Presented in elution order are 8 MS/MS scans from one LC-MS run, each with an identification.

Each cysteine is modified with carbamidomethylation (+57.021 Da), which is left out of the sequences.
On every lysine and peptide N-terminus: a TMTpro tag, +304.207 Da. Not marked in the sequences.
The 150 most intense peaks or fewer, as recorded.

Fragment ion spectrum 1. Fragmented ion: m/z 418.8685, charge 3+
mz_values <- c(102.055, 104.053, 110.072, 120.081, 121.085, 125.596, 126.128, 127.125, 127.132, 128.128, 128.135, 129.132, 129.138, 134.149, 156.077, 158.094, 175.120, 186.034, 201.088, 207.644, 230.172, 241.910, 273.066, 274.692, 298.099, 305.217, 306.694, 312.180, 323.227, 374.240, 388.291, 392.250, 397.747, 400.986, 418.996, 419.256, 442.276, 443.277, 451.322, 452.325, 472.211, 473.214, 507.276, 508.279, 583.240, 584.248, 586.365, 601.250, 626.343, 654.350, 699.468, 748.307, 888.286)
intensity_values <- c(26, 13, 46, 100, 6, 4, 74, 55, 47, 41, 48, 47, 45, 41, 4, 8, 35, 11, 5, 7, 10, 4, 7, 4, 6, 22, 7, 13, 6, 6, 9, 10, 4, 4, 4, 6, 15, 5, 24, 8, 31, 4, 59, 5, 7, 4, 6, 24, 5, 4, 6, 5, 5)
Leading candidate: SDFECHR
Conf.: 99%
Mods: only the fixed ones | Formula: C46[13C]7H80N14[15N]2O17S | Error: +4.2 ppm
Fragment matches: 102.055 [E immonium], 110.072 [H immonium], 120.081 [F immonium], 121.085 [F immonium isotope], 126.128 [reporter ion], 127.125 [reporter ion], 127.132 [reporter ion], 128.128 [reporter ion], 128.135 [reporter ion], 129.132 [reporter ion], 129.138 [reporter ion], 134.149 [reporter ion], 158.094 [y1-NH3], 175.120 [y1], 201.088 [y4³⁺], 298.099 [int CH], 305.217 [cleaved tag], 312.180 [y2], 392.250 [b1], 472.211 [y3], 473.214 [y3 isotope], 507.276 [b2], 508.279 [b2 isotope], 583.240 [y4-H2O], 584.248 [y4-H2O isotope], 601.250 [y4], 626.343 [a3], 654.350 [b3], 748.307 [y5]

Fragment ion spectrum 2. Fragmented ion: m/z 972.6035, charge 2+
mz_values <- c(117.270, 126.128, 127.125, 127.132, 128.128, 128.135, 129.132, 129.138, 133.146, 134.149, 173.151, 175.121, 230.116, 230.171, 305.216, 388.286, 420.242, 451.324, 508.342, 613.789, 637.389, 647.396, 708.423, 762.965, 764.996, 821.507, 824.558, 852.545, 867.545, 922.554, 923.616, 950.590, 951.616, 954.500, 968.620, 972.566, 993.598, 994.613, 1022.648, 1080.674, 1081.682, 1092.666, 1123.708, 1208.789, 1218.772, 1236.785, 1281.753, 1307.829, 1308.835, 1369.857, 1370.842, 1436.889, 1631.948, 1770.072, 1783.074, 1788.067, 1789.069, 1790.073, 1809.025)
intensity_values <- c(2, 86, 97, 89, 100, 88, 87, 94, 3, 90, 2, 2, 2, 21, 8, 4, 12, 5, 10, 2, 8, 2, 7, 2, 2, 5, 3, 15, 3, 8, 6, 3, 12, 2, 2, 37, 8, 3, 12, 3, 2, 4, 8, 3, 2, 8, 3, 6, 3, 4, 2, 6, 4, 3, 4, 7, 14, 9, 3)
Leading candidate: DKVATLAEGK
Conf.: 99%
Mods: only the fixed ones | Formula: C68[13C]21H153N15[15N]6O25 | Error: +2.6 ppm
Fragment matches: 126.128 [reporter ion], 127.125 [reporter ion], 127.132 [reporter ion], 128.128 [reporter ion], 128.135 [reporter ion], 129.132 [reporter ion], 129.138 [reporter ion], 133.146 [reporter ion], 134.149 [reporter ion], 305.216 [cleaved tag], 420.242 [b1], 451.324 [y1], 508.342 [y2], 637.389 [y3], 708.423 [y4], 821.507 [y5], 824.558 [a2], 852.545 [b2], 922.554 [y6], 923.616 [a3], 951.616 [b3], 993.598 [y7], 1022.648 [b4], 1092.666 [y8], 1123.708 [b5], 1208.789 [a6], 1218.772 [b6-H2O], 1236.785 [b6], 1307.829 [b7], 1308.835 [b7 isotope], 1436.889 [b8]

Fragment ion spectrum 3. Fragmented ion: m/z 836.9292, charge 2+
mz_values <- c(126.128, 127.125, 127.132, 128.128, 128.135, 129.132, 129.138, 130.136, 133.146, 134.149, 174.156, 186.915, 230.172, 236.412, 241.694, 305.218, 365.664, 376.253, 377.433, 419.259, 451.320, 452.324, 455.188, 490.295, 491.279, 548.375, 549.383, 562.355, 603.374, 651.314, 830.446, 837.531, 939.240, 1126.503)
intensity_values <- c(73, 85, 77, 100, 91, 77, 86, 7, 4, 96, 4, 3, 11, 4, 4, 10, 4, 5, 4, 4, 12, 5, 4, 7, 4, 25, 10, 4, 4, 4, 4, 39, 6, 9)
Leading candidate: ADCLDMDPK
Conf.: 90%
Mods: only the fixed ones | Formula: C58[13C]14H119N13[15N]4O23S2 | Error: -1.1 ppm
Fragment matches: 126.128 [reporter ion], 127.125 [reporter ion], 127.132 [reporter ion], 128.128 [reporter ion], 128.135 [reporter ion], 129.132 [reporter ion], 129.138 [reporter ion], 130.136 [reporter ion], 133.146 [reporter ion], 134.149 [reporter ion], 305.218 [cleaved tag], 376.253 [b1], 451.320 [y1], 452.324 [y1 isotope], 491.279 [b2], 548.375 [y2], 549.383 [y2 isotope], 651.314 [b3]

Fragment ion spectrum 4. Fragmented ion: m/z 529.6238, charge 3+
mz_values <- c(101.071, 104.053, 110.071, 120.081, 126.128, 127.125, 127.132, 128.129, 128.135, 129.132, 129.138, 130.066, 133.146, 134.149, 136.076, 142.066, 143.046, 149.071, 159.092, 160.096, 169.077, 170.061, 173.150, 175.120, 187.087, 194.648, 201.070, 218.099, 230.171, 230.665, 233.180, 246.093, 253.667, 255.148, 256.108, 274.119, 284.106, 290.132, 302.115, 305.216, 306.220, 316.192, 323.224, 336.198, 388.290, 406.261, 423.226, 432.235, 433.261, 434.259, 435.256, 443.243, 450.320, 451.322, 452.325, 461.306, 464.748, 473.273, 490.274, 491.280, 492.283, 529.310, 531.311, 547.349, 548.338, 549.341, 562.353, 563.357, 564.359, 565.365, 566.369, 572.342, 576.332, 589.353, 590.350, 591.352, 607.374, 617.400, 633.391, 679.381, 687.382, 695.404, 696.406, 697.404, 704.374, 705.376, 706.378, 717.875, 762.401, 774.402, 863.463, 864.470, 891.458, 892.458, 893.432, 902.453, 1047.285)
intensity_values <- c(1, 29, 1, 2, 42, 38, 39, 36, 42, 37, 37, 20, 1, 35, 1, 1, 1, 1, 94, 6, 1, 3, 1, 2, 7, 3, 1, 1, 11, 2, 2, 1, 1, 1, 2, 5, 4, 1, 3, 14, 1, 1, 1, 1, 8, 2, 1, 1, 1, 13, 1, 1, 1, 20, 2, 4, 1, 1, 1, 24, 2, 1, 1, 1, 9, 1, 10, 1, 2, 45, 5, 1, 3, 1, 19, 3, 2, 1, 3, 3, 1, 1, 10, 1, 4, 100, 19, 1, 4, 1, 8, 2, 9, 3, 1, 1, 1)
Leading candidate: EGVDWMNK
Conf.: 99%
Mods: only the fixed ones | Formula: C58[13C]14H113N13[15N]4O20S | Error: +4.8 ppm
Fragment matches: 104.053 [M immonium], 126.128 [reporter ion], 127.125 [reporter ion], 127.132 [reporter ion], 128.129 [reporter ion], 128.135 [reporter ion], 129.132 [reporter ion], 129.138 [reporter ion], 133.146 [reporter ion], 134.149 [reporter ion], 159.092 [W immonium], 160.096 [W immonium isotope], 246.093 [int MN], 274.119 [int DW-CO], 302.115 [int DW], 305.216 [cleaved tag], 306.220 [cleaved tag isotope], 406.261 [a1], 434.259 [b1], 451.322 [y1], 452.325 [y1 isotope], 473.273 [b2-H2O], 491.280 [b2], 492.283 [b2 isotope], 548.338 [y2-NH3], 549.341 [y2-NH3 isotope], 562.353 [a3], 563.357 [a3 isotope], 565.365 [y2], 566.369 [y2 isotope], 572.342 [b3-H2O], 590.350 [b3], 591.352 [b3 isotope], 679.381 [y3-NH3], 696.406 [y3], 697.404 [y3 isotope], 705.376 [b4], 706.378 [b4 isotope], 863.463 [a5], 864.470 [y4-H2O], 891.458 [b5], 892.458 [b5 isotope]

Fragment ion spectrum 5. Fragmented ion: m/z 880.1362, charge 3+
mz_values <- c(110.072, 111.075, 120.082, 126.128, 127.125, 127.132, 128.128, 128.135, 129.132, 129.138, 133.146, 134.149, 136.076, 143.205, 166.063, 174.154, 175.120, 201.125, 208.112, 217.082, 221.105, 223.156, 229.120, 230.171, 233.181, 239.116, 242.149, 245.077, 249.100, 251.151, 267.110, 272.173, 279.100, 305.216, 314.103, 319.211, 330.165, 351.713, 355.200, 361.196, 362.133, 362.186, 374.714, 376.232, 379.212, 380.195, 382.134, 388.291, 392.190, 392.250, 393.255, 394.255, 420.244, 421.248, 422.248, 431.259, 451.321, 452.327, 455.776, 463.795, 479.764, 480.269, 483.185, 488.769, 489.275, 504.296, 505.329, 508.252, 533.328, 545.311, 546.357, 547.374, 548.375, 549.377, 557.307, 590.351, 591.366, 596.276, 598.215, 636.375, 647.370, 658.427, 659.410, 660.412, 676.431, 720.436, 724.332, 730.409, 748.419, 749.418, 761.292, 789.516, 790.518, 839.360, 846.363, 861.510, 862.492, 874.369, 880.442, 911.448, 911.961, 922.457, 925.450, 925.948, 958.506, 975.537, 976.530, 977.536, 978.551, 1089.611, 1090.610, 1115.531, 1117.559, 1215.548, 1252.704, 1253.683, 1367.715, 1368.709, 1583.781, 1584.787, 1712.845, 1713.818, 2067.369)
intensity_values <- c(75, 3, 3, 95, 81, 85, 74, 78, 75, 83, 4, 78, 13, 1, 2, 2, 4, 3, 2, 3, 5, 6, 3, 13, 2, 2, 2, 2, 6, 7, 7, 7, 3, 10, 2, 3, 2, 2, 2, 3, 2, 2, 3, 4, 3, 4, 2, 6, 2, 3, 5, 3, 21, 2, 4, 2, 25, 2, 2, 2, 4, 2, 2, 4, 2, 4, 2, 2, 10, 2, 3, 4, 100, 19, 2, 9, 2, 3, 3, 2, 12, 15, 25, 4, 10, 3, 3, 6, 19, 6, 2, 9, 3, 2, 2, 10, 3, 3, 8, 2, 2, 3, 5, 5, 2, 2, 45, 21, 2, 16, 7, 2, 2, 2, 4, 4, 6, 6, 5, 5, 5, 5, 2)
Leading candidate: DLGGTLDLYDTDEHLQPK
Conf.: 99%
Mods: only the fixed ones | Formula: C104[13C]14H186N24[15N]4O39 | Error: +3.2 ppm
Fragment matches: 110.072 [H immonium], 111.075 [H immonium isotope], 126.128 [reporter ion], 127.125 [reporter ion], 127.132 [reporter ion], 128.128 [reporter ion], 128.135 [reporter ion], 129.132 [reporter ion], 129.138 [reporter ion], 133.146 [reporter ion], 134.149 [reporter ion], 136.076 [Y immonium], 201.125 [int LD-CO], 217.082 [int DT], 223.156 [int HL-CO], 229.120 [int LD], 239.116 [int EH-CO], 242.149 [int LQ], 245.077 [int DE], 249.100 [int EH-H2O], 251.151 [int HL], 267.110 [int EH], 279.100 [int YD], 305.216 [cleaved tag], 330.165 [int TLD], 362.186 [int EHL-H2O], 379.212 [int HLQ], 380.195 [int EHL], 382.134 [int DEH], 392.250 [a1], 420.244 [b1], 421.248 [b1 isotope], 451.321 [y1], 452.327 [y1 isotope], 463.795 [y5²⁺], 483.185 [int TDEH], 505.329 [a2], 508.252 [int EHLQ], 533.328 [b2], 548.375 [y2], 549.377 [y2 isotope], 590.351 [b3], 647.370 [b4], 658.427 [y3-H2O], 659.410 [y3-NH3], 660.412 [y3-NH3 isotope], 676.431 [y3], 730.409 [b5-H2O], 748.419 [b5], 749.418 [b5 isotope], 789.516 [y4], 790.518 [y4 isotope], 861.510 [b6], 925.450 [b14²⁺], 925.948 [b14²⁺ isotope], 958.506 [b7-H2O], 976.530 [b7], 977.536 [b7 isotope], 1089.611 [b8], 1090.610 [b8 isotope], 1253.683 [y8-H2O], 1367.715 [b10], 1368.709 [b10 isotope], 1583.781 [b12], 1584.787 [b12 isotope], 1712.845 [b13]

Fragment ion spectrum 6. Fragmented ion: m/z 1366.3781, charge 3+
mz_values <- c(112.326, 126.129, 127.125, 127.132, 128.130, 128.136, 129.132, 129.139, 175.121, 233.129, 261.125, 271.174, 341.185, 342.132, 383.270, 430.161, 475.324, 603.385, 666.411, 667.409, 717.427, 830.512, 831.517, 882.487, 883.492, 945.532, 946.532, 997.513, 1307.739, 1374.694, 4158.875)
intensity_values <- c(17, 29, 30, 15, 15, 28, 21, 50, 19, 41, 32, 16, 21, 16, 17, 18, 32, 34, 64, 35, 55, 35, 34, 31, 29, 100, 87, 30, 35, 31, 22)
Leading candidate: GIQNIDPESDPYVTPGSVLGGTTTSPIVDTDHQLLR
Conf.: 90%
Mods: only the fixed ones | Formula: C172[13C]7H287N45[15N]2O62 | Error: +4.9 ppm
Fragment matches: 126.129 [reporter ion], 127.125 [reporter ion], 127.132 [reporter ion], 128.130 [reporter ion], 128.136 [reporter ion], 129.132 [reporter ion], 129.139 [reporter ion], 175.121 [y1], 233.129 [int PY-CO], 261.125 [int PY], 341.185 [int PGSV], 342.132 [int DPE], 475.324 [b2], 603.385 [b3], 666.411 [y5], 667.409 [y5 isotope], 717.427 [b4], 830.512 [b5], 831.517 [b5 isotope], 882.487 [y7], 883.492 [y7 isotope], 945.532 [b6], 946.532 [b6 isotope], 997.513 [y8]

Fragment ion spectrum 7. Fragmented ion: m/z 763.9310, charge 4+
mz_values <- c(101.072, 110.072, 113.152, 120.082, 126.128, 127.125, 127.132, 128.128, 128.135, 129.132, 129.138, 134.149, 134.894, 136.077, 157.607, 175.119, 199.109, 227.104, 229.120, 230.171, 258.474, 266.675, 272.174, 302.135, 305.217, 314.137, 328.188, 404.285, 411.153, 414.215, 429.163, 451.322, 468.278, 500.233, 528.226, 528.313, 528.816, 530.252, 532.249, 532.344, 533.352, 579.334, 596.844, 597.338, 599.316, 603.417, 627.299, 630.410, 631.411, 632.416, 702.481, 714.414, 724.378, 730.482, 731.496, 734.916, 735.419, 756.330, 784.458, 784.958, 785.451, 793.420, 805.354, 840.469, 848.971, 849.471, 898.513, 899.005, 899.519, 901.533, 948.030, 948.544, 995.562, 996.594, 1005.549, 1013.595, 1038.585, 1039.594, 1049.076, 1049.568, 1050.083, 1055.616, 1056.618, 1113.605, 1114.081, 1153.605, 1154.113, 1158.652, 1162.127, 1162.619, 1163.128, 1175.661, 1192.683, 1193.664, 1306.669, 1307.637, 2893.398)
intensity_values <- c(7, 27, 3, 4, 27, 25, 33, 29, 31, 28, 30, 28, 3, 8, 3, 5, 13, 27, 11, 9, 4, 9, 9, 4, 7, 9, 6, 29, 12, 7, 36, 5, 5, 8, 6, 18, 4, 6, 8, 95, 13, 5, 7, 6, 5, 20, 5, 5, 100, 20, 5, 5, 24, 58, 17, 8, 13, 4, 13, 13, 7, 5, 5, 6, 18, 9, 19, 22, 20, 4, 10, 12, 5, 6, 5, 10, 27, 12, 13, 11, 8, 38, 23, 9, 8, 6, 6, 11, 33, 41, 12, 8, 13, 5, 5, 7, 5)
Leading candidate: VQVVPESDVVEVYLHPGAVVFGRPR
Conf.: 99%
Mods: only the fixed ones | Formula: C134[13C]7H223N35[15N]2O38 | Error: +3.9 ppm
Fragment matches: 101.072 [Q immonium], 110.072 [H immonium], 120.082 [F immonium], 126.128 [reporter ion], 127.125 [reporter ion], 127.132 [reporter ion], 128.128 [reporter ion], 128.135 [reporter ion], 129.132 [reporter ion], 129.138 [reporter ion], 134.149 [reporter ion], 136.077 [Y immonium], 175.119 [y1], 199.109 [int PE-CO], 227.104 [int PE], 229.120 [int VE], 272.174 [y2], 302.135 [int SDV], 305.217 [cleaved tag], 314.137 [int PES], 328.188 [int VVE], 404.285 [b1], 414.215 [int YLH], 429.163 [int PESD], 468.278 [y4-NH3], 528.313 [y10²⁺], 528.816 [y10²⁺ isotope], 532.344 [b2], 533.352 [b2 isotope], 596.844 [y11²⁺], 603.417 [a3], 627.299 [int PESDVV], 631.411 [b3], 632.416 [b3 isotope], 714.414 [y6-NH3], 730.482 [b4], 734.916 [y13²⁺], 735.419 [y13²⁺ isotope], 784.458 [y14²⁺], 784.958 [y14²⁺ isotope], 840.469 [y15-NH3²⁺], 848.971 [y15²⁺], 849.471 [y15²⁺ isotope], 898.513 [y16²⁺], 901.533 [y8], 948.030 [y17²⁺], 1005.549 [y18²⁺], 1038.585 [y10-NH3], 1039.594 [y10-NH3 isotope], 1049.076 [y19²⁺], 1055.616 [y10], 1056.618 [y10 isotope], 1113.605 [y20²⁺], 1153.605 [y21-NH3²⁺], 1154.113 [y21-NH3²⁺ isotope], 1158.652 [b8], 1162.127 [y21²⁺], 1162.619 [y21²⁺ isotope], 1163.128 [y21²⁺ 2nd isotope], 1175.661 [y11-NH3], 1192.683 [y11]

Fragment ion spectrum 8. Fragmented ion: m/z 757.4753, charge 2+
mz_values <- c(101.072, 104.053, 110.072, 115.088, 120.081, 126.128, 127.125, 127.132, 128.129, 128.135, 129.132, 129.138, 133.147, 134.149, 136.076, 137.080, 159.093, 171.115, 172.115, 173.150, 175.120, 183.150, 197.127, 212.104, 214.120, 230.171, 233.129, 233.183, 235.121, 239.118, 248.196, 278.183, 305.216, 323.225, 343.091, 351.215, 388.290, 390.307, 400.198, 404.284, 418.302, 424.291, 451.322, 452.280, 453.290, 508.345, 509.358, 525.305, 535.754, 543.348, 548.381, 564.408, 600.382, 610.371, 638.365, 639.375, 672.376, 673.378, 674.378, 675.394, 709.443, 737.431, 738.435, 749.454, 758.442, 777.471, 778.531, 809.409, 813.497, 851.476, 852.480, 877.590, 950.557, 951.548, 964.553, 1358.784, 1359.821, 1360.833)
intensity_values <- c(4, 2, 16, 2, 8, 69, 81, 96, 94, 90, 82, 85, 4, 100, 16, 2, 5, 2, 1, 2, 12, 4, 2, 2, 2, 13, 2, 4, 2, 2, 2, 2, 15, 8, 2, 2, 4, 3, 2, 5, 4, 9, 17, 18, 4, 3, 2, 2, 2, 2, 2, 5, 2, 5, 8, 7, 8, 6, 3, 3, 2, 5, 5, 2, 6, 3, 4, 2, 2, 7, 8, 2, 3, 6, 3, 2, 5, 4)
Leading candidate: FWVNVIK
Conf.: 90%
Also possible: FWVNVLK (5%)
The I/L forms fit the peaks equally well.
Mods: only the fixed ones | Formula: C62[13C]14H118N12[15N]4O15 | Error: +3.1 ppm
Fragment matches for the first candidate: 120.081 [F immonium], 126.128 [reporter ion], 127.125 [reporter ion], 127.132 [reporter ion], 128.129 [reporter ion], 128.135 [reporter ion], 129.132 [reporter ion], 129.138 [reporter ion], 133.147 [reporter ion], 134.149 [reporter ion], 159.093 [W immonium], 305.216 [cleaved tag], 400.198 [int WVN], 424.291 [a1], 451.322 [y1], 452.280 [b1], 564.408 [y2], 610.371 [a2], 638.365 [b2], 709.443 [a3], 737.431 [b3], 851.476 [b4], 950.557 [b5]

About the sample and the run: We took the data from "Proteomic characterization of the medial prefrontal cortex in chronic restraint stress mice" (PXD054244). The biological source of the sample is Mus musculus. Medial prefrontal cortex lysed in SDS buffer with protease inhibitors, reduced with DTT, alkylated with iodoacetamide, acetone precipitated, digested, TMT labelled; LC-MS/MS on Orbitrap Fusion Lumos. Protease for the digest: trypsin. Instrument used: Orbitrap Fusion Lumos.